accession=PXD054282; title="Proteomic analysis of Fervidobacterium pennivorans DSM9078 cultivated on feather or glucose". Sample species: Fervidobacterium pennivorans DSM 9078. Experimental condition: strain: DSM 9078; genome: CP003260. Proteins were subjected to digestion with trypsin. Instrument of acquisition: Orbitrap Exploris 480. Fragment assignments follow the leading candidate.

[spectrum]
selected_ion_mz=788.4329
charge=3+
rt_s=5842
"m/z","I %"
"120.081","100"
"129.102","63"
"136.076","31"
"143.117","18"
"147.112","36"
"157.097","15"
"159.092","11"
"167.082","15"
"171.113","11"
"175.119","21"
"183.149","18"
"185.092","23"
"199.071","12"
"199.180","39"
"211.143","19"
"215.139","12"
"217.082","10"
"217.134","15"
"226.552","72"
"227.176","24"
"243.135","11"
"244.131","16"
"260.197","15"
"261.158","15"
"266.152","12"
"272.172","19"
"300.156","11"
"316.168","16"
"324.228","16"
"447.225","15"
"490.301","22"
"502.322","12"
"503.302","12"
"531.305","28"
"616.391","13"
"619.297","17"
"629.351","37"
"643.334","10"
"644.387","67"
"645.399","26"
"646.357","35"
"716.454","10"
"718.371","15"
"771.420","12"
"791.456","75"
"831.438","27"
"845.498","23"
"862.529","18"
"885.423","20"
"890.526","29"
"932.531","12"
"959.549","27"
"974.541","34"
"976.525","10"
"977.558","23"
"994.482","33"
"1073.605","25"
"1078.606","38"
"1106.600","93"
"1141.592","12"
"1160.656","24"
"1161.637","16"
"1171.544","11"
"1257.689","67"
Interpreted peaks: 120.08 is imm. F; 1106.60 is b9+; 791.46 is b6+; 644.39 is b5+; 1257.69 is y11+; 129.10 is y1-H2O+; 199.18 is int(IL-CO); 1078.61 is a9+; 629.35 is y11++; 147.11 is y1+; 974.54 is y8+; 890.53 is b7+; 531.31 is b4+; 959.55 is b8-H2O+; 1073.61 is y9+; 227.18 is int(IL); 977.56 is b8+; 185.09 is int(PS); 845.50 is y7+; 862.53 is a7+; 261.16 is int(IF); 260.20 is y2+; 157.10 is int(PS-CO); 167.08 is int(PS-H2O); 616.39 is a5+; 215.14 is int(TI); 502.32 is y4+; 266.15 is b4++; 199.07 is int(SE-H2O); 243.14 is int(IE); 716.45 is y6+; 217.08 is int(SE)
Best candidate: RFQVIFVSEPSVEETIEILK
Confidence in the match: high
Alternative assignments: none
Formula: C109H175N25O33; Precursor mass error: -0.7 ppm; Explained intensity: 62%; Bond coverage: 13 of 19; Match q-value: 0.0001; Protein's organism: Fervidobacterium pennivorans; Measured neutral mass: 2362.277 Da; Order not shown by the fragments: R1-V4, P10-S11, T15-I16, E17-I18